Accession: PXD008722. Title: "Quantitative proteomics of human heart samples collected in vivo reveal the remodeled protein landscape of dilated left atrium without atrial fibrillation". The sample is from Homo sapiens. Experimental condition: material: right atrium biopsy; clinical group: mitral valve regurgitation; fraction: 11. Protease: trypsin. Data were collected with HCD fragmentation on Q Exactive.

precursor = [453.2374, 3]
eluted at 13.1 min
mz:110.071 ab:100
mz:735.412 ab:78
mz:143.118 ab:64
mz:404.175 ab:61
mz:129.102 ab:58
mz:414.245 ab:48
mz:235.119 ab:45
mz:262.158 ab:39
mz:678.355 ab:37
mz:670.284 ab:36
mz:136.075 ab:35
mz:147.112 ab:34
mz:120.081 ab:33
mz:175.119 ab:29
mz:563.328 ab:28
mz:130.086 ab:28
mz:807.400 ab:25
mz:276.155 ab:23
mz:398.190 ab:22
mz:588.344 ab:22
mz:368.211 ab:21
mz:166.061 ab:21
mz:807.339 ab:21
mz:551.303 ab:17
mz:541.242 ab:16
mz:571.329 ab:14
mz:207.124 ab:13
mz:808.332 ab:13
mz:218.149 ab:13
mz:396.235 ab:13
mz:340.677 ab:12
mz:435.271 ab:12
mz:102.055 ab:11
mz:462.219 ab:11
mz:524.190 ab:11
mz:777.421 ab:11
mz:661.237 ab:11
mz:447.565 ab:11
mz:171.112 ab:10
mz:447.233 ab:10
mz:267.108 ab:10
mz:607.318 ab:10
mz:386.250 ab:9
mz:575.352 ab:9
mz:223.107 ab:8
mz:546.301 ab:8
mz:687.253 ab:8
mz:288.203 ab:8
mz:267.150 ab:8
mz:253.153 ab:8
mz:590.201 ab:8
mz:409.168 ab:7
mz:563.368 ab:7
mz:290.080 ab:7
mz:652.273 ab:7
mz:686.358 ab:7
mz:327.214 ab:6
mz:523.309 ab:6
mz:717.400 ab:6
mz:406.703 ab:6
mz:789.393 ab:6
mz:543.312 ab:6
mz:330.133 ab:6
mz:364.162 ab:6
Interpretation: RAVSHEDQFLR (prob. 99%)
Modified residues: none | Intensity explained: 38% | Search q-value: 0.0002 | Protein match: Disintegrin and metalloproteinase domain-containing protein 10 (ADAM10, O14672) | Protein positions: 51-61 | Residues the ladder does not order: R1-V3
Fragment ions:
mz:110.071 ab:100 "H immonium"
mz:735.412 ab:78 "unassigned"
mz:143.118 ab:64 "unassigned"
mz:404.175 ab:61 "unassigned"
mz:129.102 ab:58 "unassigned"
mz:414.245 ab:48 "b(4)"
mz:235.119 ab:45 "unassigned"
mz:262.158 ab:39 "unassigned"
mz:678.355 ab:37 "y(5)"
mz:670.284 ab:36 "unassigned"
mz:136.075 ab:35 "unassigned"
mz:147.112 ab:34 "unassigned"
mz:120.081 ab:33 "F immonium"
mz:175.119 ab:29 "y(1)"
mz:563.328 ab:28 "y(4)"
mz:130.086 ab:28 "unassigned"
mz:807.400 ab:25 "y(6)"
mz:276.155 ab:23 "b(5)(2+)"
mz:398.190 ab:22 "b(7)(2+)"
mz:588.344 ab:22 "unassigned"
mz:368.211 ab:21 "unassigned"
mz:166.061 ab:21 "unassigned"
mz:807.339 ab:21 "unassigned"
mz:551.303 ab:17 "b(5)"
mz:541.242 ab:16 "unassigned"
mz:571.329 ab:14 "unassigned"
mz:207.124 ab:13 "unassigned"
mz:808.332 ab:13 "unassigned"
mz:218.149 ab:13 "unassigned"
mz:396.235 ab:13 "b(4)-H2O"
mz:340.677 ab:12 "b(6)(2+)"
mz:435.271 ab:12 "y(3)"
mz:102.055 ab:11 "E immonium"
mz:462.219 ab:11 "b(8)(2+)"
mz:524.190 ab:11 "unassigned"
mz:777.421 ab:11 "unassigned"
mz:661.237 ab:11 "unassigned"
mz:447.565 ab:11 "prec-NH3(3+)"
mz:171.112 ab:10 "unassigned"
mz:447.233 ab:10 "prec-H2O(3+)"
mz:267.108 ab:10 "unassigned"
mz:607.318 ab:10 "unassigned"
mz:386.250 ab:9 "a(4)"
mz:575.352 ab:9 "unassigned"
mz:223.107 ab:8 "unassigned"
mz:546.301 ab:8 "y(4)-NH3"
mz:687.253 ab:8 "unassigned"
mz:288.203 ab:8 "y(2)"
mz:267.150 ab:8 "b(5)-H2O(2+)"
mz:253.153 ab:8 "unassigned"
mz:590.201 ab:8 "unassigned"
mz:409.168 ab:7 "unassigned"
mz:563.368 ab:7 "unassigned"
mz:290.080 ab:7 "unassigned"
mz:652.273 ab:7 "unassigned"
mz:686.358 ab:7 "unassigned"
mz:327.214 ab:6 "b(3)"
mz:523.309 ab:6 "a(5)"
mz:717.400 ab:6 "unassigned"
mz:406.703 ab:6 "unassigned"
mz:789.393 ab:6 "y(6)-H2O"
mz:543.312 ab:6 "unassigned"
mz:330.133 ab:6 "unassigned"
mz:364.162 ab:6 "unassigned"